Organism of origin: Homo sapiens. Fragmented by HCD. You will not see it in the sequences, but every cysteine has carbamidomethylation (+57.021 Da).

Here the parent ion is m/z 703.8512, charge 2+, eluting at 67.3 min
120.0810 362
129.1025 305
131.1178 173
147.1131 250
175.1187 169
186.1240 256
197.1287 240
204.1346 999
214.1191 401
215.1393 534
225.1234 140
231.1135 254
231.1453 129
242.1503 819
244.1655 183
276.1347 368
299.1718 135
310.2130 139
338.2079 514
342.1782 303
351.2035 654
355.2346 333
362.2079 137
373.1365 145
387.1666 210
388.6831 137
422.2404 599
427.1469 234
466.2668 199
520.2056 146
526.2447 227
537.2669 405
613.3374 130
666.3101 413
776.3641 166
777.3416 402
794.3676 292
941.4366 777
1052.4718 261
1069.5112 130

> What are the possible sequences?
(-17.03)-QLLQFQEDAFGK, probability 0.99

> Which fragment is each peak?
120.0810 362 immonium F
129.1025 305 y1-H2O
131.1178 173 ?
147.1131 250 y1
175.1187 169 ?
186.1240 256 y2-H2O
197.1287 240 a2
204.1346 999 y2
214.1191 401 ?
215.1393 534 ?
225.1234 140 b2
231.1135 254 ?
231.1453 129 ?
242.1503 819 int. LQ
244.1655 183 ?
276.1347 368 int. QF
299.1718 135 ?
310.2130 139 a3
338.2079 514 b3
342.1782 303 ?
351.2035 654 y3
355.2346 333 int. LLQ
362.2079 137 ?
373.1365 145 int. QED
387.1666 210 ?
388.6831 137 y7-H2O²⁺
422.2404 599 y4
427.1469 234 ?
466.2668 199 b4
520.2056 146 int. FQED
526.2447 227 y9-H2O²⁺
537.2669 405 y5
613.3374 130 b5
666.3101 413 y6
776.3641 166 y7-H2O
777.3416 402 y7-NH3
794.3676 292 y7
941.4366 777 y8
1052.4718 261 y9-NH3
1069.5112 130 ?

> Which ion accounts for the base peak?
m/z 204.1346 corresponds to y2, i.e. the last 2 residues (GK), charge 1+.

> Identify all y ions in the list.
y1, y2, y3, y4, y5, y6, y7 and y8.

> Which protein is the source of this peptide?
SWI/SNF complex subunit SMARCC1 (SMARCC1, Q92922), residues 83 to 94.

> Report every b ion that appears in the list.
b2, b3, b4 and b5.